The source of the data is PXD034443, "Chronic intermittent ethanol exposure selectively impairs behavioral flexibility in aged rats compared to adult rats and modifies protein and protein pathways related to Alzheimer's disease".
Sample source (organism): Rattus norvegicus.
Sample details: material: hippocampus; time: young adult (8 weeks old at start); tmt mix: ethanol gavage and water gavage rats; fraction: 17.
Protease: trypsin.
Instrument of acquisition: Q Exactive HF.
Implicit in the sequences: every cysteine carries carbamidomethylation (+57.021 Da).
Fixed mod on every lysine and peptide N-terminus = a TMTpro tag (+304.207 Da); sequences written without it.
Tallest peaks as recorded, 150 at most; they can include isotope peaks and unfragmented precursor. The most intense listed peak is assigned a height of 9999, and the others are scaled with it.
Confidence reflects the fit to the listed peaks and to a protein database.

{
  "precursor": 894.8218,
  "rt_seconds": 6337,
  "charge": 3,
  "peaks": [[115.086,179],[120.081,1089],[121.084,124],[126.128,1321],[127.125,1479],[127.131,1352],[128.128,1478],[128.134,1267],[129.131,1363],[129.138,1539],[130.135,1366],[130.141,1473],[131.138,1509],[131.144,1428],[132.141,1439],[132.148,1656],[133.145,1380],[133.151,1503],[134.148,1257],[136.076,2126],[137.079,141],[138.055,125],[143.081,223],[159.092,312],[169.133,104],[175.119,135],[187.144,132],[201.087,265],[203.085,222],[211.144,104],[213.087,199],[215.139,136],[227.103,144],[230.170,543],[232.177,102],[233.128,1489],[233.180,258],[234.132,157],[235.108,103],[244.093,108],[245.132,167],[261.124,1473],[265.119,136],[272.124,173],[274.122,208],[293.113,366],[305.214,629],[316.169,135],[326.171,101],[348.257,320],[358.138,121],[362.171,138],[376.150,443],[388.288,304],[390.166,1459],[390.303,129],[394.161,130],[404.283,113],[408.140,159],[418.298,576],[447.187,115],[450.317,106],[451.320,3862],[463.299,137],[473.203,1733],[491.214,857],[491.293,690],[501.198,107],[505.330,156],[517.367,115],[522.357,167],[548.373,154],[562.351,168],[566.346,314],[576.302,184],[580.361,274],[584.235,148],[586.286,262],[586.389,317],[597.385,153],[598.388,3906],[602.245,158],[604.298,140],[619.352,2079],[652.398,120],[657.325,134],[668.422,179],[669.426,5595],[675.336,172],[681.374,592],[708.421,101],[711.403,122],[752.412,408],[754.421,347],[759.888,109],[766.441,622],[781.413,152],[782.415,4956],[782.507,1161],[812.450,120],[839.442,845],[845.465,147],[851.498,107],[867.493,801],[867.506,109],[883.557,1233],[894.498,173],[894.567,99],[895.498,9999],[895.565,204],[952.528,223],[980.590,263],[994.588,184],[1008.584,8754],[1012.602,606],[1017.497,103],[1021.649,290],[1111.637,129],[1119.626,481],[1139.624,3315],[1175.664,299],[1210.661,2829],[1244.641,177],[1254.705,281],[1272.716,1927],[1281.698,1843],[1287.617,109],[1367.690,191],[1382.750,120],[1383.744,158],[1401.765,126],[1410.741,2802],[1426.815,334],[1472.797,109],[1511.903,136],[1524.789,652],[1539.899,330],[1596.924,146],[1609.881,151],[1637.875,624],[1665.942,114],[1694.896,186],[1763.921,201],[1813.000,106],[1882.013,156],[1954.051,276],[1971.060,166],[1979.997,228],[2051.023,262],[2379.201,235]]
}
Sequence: WQYLLMAAEPYETIAFK
Confidence: 99%
Mods: only the fixed ones | Chemical formula: C116[13C]14H194N22[15N]4O32S | Precursor mass error: +0.4 ppm | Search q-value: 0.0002 | Measured neutral mass: 2681.444 Da | Order taken from the database: none
Fragment ions: int(AA-CO) at 115.086; imm(F) at 120.081; imm(F) isotope at 121.084; reporter at 126.128; reporter at 127.125; reporter at 127.131; reporter at 128.128; reporter at 128.134; reporter at 129.131; reporter at 129.138; reporter at 130.135; reporter at 130.141; reporter at 131.138; reporter at 131.144; reporter at 132.141; reporter at 132.148; reporter at 133.145; reporter at 133.151; reporter at 134.148; imm(Y) at 136.076; imm(Y) isotope at 137.079; int(AA) at 143.081; imm(W) at 159.092; int(TI-CO) at 187.144; int(AE) at 201.087; int(MA) at 203.085; int(TI) at 215.139; int(EP) at 227.103; int(PY-CO) at 233.128; int(PY-CO) isotope at 234.132; int(LM) at 245.132; int(PY) at 261.124; int(YE-CO) at 265.119; int(AAE) at 272.124; int(MAA) at 274.122; int(YE) at 293.113; cleaved tag at 305.214; int(LMA) at 316.169; int(YET-H2O) at 376.150; int(EPY) at 390.166; int(YET) at 394.161; y1+ at 451.320; a1+ at 463.299; int(PYET) at 491.214; b1+ at 491.293; y2+ at 598.388; int(PYETI) at 604.298; b2+ at 619.352; y3-NH3+ at 652.398; y3+ at 669.426; int(PYETIA) at 675.336; a3+ at 754.421; b3+ at 782.415; y4+ at 782.507; y5+ at 883.557; a5+ at 980.590; y6-H2O+ at 994.588; b5+ at 1008.584; y6+ at 1012.602; a6+ at 1111.637; b6+ at 1139.624; y7+ at 1175.664; b7+ at 1210.661; y8-H2O+ at 1254.705; y8+ at 1272.716; b8+ at 1281.698; a9+ at 1382.750; y9-H2O+ at 1383.744; y9+ at 1401.765; b9+ at 1410.741; y10+ at 1472.797